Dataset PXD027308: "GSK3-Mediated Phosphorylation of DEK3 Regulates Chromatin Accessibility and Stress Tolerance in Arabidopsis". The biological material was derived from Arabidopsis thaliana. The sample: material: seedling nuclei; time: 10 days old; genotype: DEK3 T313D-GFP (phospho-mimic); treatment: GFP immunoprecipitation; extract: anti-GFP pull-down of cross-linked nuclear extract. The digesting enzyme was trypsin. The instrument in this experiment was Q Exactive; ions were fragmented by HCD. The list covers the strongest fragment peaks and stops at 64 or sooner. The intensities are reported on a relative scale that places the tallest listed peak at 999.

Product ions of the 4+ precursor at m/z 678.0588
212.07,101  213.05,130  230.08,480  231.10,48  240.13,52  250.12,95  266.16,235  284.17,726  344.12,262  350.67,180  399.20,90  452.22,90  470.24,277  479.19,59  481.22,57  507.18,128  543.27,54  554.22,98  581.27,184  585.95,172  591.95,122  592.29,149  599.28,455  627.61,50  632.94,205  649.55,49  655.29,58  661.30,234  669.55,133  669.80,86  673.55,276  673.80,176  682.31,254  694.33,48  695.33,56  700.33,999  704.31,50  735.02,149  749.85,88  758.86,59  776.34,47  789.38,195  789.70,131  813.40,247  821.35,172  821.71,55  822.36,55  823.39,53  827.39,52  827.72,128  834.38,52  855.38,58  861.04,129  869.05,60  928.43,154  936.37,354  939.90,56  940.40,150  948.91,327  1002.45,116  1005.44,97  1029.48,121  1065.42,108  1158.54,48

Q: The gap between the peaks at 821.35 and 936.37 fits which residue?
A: With a residue mass of 115.03, aspartate (D) matches the gap of 115.02.

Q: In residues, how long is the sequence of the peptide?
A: It has 23 residues.

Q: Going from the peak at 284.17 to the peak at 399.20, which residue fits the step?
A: The gap amounts to 115.03; the matching residue is aspartate (D) at residue mass 115.03.

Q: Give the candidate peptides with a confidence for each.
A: DNNYAKDDEKETKETDITEADHK, near certain

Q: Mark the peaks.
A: b2-H2O at 212.07, b2-NH3 at 213.05, b2 at 230.08, int(ET) at 231.10, y2-H2O at 266.16, y2 at 284.17, b3 at 344.12, y6(2+) at 350.67, y3 at 399.20, y4-H2O at 452.22, y4 at 470.24, a4 at 479.19, b4 at 507.18, y5-H2O at 581.27, y15(3+) at 591.95, y15(3+) M+1 at 592.29, y5 at 599.28, b16(3+) at 632.94, p-H2O(4+) at 673.55, p-NH3(4+) at 673.80, y6-H2O at 682.31, y12(2+) at 694.33, y6 at 700.33, b18(3+) at 704.31, y19(3+) at 735.02, y13-H2O(2+) at 749.85, y13(2+) at 758.86, b13(2+) at 776.34, y7 at 813.40, b7 at 821.35, y21(3+) at 827.39, y21(3+) M+1 at 827.72, y8 at 928.43, b8 at 936.37, b16-H2O(2+) at 939.90, b16-NH3(2+) at 940.40, b16(2+) at 948.91, y17(2+) at 1002.45, b17(2+) at 1005.44, y9 at 1029.48, b9 at 1065.42, y10 at 1158.54

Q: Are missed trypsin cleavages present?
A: After K6, K10 and K13; 3 in total.

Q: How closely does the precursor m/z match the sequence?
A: m/z calculated: 678.0585. Resulting error: +0.4 ppm.

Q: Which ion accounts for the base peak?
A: The ion at m/z 700.33 is y6, corresponding to the last 6 residues (TEADHK), charge 1+.

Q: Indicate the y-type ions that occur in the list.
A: y2, y3, y4, y5, y6, y7, y8, y9, y10, y12, y13, y15, y17, y19 and y21.